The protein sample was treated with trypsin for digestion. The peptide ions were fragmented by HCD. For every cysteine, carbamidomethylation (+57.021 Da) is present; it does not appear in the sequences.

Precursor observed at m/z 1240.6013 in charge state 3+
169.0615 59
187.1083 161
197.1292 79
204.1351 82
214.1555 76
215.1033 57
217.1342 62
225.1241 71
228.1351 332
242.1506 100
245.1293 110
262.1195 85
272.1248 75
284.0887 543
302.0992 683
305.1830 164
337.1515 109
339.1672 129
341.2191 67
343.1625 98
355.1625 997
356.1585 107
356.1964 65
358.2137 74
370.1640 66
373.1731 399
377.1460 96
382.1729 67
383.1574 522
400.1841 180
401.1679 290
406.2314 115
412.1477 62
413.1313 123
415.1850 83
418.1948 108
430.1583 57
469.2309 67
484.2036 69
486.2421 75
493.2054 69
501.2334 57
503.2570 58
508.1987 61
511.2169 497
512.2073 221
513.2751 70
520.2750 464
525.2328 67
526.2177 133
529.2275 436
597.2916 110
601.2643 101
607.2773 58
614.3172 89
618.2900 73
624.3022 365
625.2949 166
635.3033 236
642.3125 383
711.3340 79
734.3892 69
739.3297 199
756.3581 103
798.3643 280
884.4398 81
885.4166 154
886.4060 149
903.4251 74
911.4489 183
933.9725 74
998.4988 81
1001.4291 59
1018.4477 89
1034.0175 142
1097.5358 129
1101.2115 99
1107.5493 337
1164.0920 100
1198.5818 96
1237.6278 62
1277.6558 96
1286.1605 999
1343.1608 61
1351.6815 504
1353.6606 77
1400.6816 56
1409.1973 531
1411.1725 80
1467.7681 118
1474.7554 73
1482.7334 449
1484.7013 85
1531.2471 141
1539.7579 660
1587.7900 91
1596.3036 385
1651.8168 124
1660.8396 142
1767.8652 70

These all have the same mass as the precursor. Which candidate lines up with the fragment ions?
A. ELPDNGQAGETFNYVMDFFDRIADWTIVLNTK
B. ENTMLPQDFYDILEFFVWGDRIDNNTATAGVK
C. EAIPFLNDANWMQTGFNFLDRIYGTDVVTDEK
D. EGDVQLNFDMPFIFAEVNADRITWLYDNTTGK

EGDVQLNFDMPFIFAEVNADRITWLYDNTTGK, listed as D.

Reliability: almost certain, 99%
Fragment assignments:
169.06	b2-H2O
187.11	y2-NH3
204.14	y2
214.16	internal-QL-CO
215.10	internal-DV
217.13	internal-PF-CO
228.14	internal-VQ
242.15	internal-QL
245.13	internal-PF
262.12	internal-NF
272.12	internal-GDV
284.09	b3-H2O
302.10	b3
305.18	y3
341.22	internal-VQL
343.16	internal-DVQ
356.20	internal-QLN
358.21	internal-PFI
373.17	a4
377.15	internal-NFD
383.16	b4-H2O
400.18	internal-GDVQ
401.17	b4
406.23	y4
501.23	a5
511.22	b5-H2O
512.21	b5-NH3
520.28	y5
529.23	b5
614.32	a6
624.30	b6-H2O
635.30	y6
642.31	b6
734.39	y12²⁺
739.33	b7-NH3
756.36	b7
798.36	y7
884.44	y15²⁺
885.42	b8-H2O
886.41	b8-NH3
903.43	b8
911.45	y8
933.97	y16²⁺
998.50	y17²⁺
1001.43	b9-NH3
1018.45	b9
1034.02	y18²⁺
1097.54	y9
1107.55	y19²⁺
1164.09	y20²⁺
1198.58	y10
1237.63	y21²⁺
1286.16	y22²⁺
1343.16	y23-NH3²⁺
1351.68	y23²⁺
1400.68	y24-NH3²⁺
1409.20	y24²⁺
1467.77	y12
1482.73	y25²⁺
1531.25	y26-NH3²⁺
1539.76	y26²⁺
1587.79	y27-NH3²⁺
1596.30	y27²⁺
1651.82	y28-NH3²⁺
1767.87	y15